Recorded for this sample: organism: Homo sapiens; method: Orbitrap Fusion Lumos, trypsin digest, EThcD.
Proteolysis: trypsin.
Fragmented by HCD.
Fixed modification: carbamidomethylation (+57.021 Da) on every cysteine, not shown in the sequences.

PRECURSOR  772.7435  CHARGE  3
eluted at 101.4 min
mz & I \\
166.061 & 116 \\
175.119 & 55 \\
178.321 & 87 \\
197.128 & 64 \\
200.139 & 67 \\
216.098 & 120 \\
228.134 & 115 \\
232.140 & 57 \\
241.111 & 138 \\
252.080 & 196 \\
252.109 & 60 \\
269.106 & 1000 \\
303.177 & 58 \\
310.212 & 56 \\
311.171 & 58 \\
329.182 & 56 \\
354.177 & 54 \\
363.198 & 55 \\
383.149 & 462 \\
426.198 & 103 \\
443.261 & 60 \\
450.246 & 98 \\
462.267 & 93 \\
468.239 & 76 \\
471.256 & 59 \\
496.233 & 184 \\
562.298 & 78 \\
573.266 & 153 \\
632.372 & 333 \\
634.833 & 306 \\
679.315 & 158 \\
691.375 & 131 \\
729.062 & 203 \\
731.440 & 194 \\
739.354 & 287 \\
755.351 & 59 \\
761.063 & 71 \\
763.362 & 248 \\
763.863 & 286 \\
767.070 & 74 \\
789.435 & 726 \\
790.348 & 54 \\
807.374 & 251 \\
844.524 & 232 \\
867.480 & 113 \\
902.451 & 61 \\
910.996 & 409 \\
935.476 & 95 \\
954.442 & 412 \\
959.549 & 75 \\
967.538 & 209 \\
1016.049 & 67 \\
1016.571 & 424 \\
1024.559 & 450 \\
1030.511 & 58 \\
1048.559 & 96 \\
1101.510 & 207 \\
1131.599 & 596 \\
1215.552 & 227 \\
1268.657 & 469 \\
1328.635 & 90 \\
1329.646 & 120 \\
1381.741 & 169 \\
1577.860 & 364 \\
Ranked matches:
  MHNISGVPVLHDGDLVGIVTSR (high)
Modified residues: none; Monoisotopic mass: 2315.2056 Da; Cleavages seen: 17 of 21; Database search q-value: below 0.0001; Measured neutral mass: 2315.209 Da
Peak annotations: y1 175.12; internal VP 197.13; internal NI-CO 200.14; internal NI 228.13; a2 241.11; internal HN 252.11; b2 269.11; internal PVL 310.21; y3 363.20; b3 383.15; y4 462.27; b9^2 468.24; b4 496.23; internal PVLHD 562.30; y6 632.37; y12^2 634.83; y13^2 691.38; y21^3 729.06; y7 731.44; b7 739.35; p-NH3^3 767.07; y15^2 789.44; y8 844.52; y17^2 867.48; y18^2 911.00; b9 935.48; y9 959.55; y19^2 967.54; y20-NH3^2 1016.05; y10 1016.57; y20^2 1024.56; b10 1048.56; y11 1131.60; y12 1268.66; y13 1381.74; y15 1577.86
Looks chimeric with: QSLNFFQNDFAGR (2+, m/z 772.37): b2 216.10; y2 232.14; y3 303.18; b3 329.18; y4 450.25; y6 679.32; y7 807.37; y8 954.44; y9 1101.51; y10 1215.55; y11 1328.64